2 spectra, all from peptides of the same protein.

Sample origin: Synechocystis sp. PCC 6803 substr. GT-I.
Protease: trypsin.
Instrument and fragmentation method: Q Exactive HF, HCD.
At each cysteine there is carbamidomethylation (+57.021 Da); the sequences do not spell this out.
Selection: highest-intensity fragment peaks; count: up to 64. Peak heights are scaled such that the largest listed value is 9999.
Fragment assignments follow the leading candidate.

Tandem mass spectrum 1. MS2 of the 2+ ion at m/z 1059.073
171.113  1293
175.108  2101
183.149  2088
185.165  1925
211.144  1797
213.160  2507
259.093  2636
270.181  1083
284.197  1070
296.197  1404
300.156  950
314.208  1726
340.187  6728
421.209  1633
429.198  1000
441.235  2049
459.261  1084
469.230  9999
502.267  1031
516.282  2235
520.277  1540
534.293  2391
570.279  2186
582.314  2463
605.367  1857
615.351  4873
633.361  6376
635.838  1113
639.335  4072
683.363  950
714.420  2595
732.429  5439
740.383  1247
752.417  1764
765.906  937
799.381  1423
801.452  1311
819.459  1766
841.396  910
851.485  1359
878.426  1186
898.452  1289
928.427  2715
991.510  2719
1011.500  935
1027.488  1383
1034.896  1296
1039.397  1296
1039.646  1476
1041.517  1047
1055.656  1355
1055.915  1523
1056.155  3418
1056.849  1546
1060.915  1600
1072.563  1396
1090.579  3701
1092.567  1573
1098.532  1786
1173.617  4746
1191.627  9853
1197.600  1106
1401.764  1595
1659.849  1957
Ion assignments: [(175.108, "y2 +VG"), (213.160, "b2 +LV"), (314.208, "b3 +T"), (534.293, "b5 +YG"), (633.361, "b6 +V"), (732.429, "b7 +V"), (819.459, "b8 +S"), (991.510, "b10 +GD"), (1090.579, "b11 +V"), (1191.627, "b12 +T"), (1401.764, "b14 +PI"), (1659.849, "b16 +EE"), (270.181, "y3-H2O"), (296.197, "b3-H2O"), (459.261, "b4-H2O"), (516.282, "b5-H2O"), (615.351, "b6-H2O"), (714.420, "b7-H2O"), (801.452, "b8-H2O"), (1072.563, "b11-H2O"), (1173.617, "b12-H2O"), (185.165, "a2"), (605.367, "a6"), (171.113, "internal IG"), (183.149, "internal PI-CO"), (211.144, "internal PI"), (259.093, "internal EE"), (284.197, "internal IGL"), (300.156, "internal EIG"), (340.187, "internal PIE"), (421.209, "internal VTYG"), (429.198, "internal EEIG"), (441.235, "internal TPIE"), (469.230, "internal PIEE"), (582.314, "internal PIEEI"), (639.335, "internal PIEEIG")]
First choice: LVTYGVVSGDVTPIEEIGLVG
Match probability: 0.99

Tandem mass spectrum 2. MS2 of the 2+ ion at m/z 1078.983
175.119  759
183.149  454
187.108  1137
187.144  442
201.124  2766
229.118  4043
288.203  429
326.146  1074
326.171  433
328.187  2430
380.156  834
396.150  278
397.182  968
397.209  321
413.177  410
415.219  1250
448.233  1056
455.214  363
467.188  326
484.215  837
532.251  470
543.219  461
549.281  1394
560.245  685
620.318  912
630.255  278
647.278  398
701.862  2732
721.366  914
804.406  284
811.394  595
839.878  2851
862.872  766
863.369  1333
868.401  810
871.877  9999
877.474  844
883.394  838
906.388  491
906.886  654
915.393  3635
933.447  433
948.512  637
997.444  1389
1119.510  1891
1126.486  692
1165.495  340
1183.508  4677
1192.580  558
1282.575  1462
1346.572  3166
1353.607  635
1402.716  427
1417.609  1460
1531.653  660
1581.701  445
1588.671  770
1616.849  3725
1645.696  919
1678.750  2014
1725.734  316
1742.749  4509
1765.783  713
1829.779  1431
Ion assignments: [(175.119, "y1 +R"), (288.203, "y2 +L"), (448.233, "y3 +C"), (549.281, "y4 +T"), (620.318, "y5 +A"), (721.366, "y6 +T"), (868.401, "y7 +M[+15.9949]"), (997.444, "y8 +E"), (1126.486, "y9 +E"), (1183.508, "y10 +G"), (1346.572, "y11 +Y"), (1417.609, "y12 +A"), (1531.653, "y13 +N"), (1588.671, "y14 +G"), (1645.696, "y15 +G"), (1742.749, "y16 +P"), (871.877, "y16^2"), (1829.779, "y17 +S"), (915.393, "y17^2"), (229.118, "b2 +DI"), (328.187, "b3 +V"), (415.219, "b4 +S"), (811.394, "b9"), (532.251, "y4-NH3"), (804.406, "y7-CH4SO"), (933.447, "y8-CH4SO"), (1119.510, "y10-CH4SO"), (1165.495, "y10-H2O"), (1282.575, "y11-CH4SO"), (1353.607, "y12-CH4SO"), (1581.701, "y15-CH4SO"), (1678.750, "y16-CH4SO"), (1725.734, "y16-NH3"), (839.878, "y16-CH4SO^2"), (862.872, "y16-H2O^2"), (863.369, "y16-NH3^2"), (1765.783, "y17-CH4SO"), (883.394, "y17-CH4SO^2"), (906.388, "y17-H2O^2"), (906.886, "y17-NH3^2"), (397.209, "b4-H2O"), (201.124, "a2"), (187.108, "internal VS"), (326.146, "internal PGGN"), (397.182, "internal PGGNA"), (560.245, "internal PGGNAY")]
First choice: DIVSPGGNAYGEEM[+15.9949]TATCLR
Match probability: 0.99

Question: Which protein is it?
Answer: Allophycocyanin alpha chain (apcA, Q01951).

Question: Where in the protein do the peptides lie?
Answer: DIVSPGGNAYGEEMTATCLR (64-83), LVTYGVVSGDVTPIEEIGLVG (91-111).

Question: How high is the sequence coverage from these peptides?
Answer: 25% of the protein: 41 of 161 residues.